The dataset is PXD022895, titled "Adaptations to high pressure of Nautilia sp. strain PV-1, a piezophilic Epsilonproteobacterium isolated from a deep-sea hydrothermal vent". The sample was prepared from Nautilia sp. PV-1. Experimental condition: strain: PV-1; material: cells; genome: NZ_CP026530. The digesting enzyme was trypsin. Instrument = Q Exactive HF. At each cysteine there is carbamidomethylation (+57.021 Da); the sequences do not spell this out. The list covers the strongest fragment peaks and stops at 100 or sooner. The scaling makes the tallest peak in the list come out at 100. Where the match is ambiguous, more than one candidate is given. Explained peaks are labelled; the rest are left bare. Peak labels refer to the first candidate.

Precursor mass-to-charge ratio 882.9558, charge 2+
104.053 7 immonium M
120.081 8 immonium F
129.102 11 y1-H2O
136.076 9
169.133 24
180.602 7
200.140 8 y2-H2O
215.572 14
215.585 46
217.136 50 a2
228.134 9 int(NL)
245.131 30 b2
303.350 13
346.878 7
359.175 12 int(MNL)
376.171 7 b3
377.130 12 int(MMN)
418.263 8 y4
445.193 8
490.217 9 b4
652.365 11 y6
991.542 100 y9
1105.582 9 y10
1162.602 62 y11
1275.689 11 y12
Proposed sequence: IMMNLGNPELSFSLAK - 0.99
Intensity explained: 74%; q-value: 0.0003